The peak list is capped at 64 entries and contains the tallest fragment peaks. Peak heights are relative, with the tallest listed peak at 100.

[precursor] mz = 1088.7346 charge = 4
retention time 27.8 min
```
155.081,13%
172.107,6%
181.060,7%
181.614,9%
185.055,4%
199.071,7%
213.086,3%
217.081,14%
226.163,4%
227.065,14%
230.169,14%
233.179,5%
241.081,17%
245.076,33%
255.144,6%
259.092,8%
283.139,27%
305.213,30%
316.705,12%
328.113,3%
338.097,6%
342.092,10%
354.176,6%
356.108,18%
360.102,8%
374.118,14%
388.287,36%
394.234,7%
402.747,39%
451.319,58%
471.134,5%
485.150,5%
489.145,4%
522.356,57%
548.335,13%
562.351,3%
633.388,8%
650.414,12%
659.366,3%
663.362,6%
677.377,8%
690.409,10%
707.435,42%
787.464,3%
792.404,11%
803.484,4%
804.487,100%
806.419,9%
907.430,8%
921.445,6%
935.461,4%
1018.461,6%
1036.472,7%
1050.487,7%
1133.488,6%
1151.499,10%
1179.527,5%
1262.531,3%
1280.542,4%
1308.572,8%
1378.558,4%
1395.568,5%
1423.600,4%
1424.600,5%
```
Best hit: EDDEDK(tmtpro)DEDEEDEEDK(tmtpro)EEDEEEDVPGQAK(tmtpro)
Chance of being right: 90%
Theoretical neutral mass: 4350.9088 Da
Share of listed intensity explained: 79%
Bond coverage: 12 of 28
Organism: Homo sapiens
Stretches of unproven order: E1-D2, D5-K6, E10-V24
Peak labels:
| m/z | ion |
|---|---|
| 451.319 | y1+ |
| 226.163 | y1++ |
| 522.356 | y2+ |
| 650.414 | y3+ |
| 707.435 | y4+ |
| 804.487 | y5+ |
| 402.747 | y5++ |
| 245.076 | b2+ |
| 360.102 | b3+ |
| 489.145 | b4+ |
| 1036.472 | b6+ |
| 1151.499 | b7+ |
| 1280.542 | b8+ |
| 1395.568 | b9+ |
| 633.388 | y3-NH3+ |
| 690.409 | y4-NH3+ |
| 787.464 | y5-NH3+ |
| 394.234 | y5-NH3++ |
| 227.065 | b2-H2O+ |
| 342.092 | b3-H2O+ |
| 471.134 | b4-H2O+ |
| 1018.461 | b6-H2O+ |
| 1133.488 | b7-H2O+ |
| 1262.531 | b8-H2O+ |
| 217.081 | a2+ |
| 155.081 | internal-PG |
| 241.081 | internal-EE-H2O |
| 259.092 | internal-EE |
| 283.139 | internal-PGQ |
| 354.176 | internal-PGQA |
| 356.108 | internal-EDE-H2O |
| 374.118 | internal-EDE |
| 548.335 | internal-DK(tmtpro) |
| 562.351 | internal-K(tmtpro)E |
| 659.366 | internal-EDK(tmtpro)-H2O |
| 663.362 | internal-DK(tmtpro)D |
| 677.377 | internal-EDK(tmtpro) |
| 792.404 | internal-DEDK(tmtpro) |
| 806.419 | internal-EEDK(tmtpro) |
| 305.213 | tag ion |

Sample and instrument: The sample comes from Homo sapiens. Experimental condition: strain: RPE1; material: cells; tmt mix: wild type and Cdh1 mutant, barasertib and untreated. Protease for the digest: trypsin. Which instrument and fragmentation? Orbitrap Eclipse and HCD.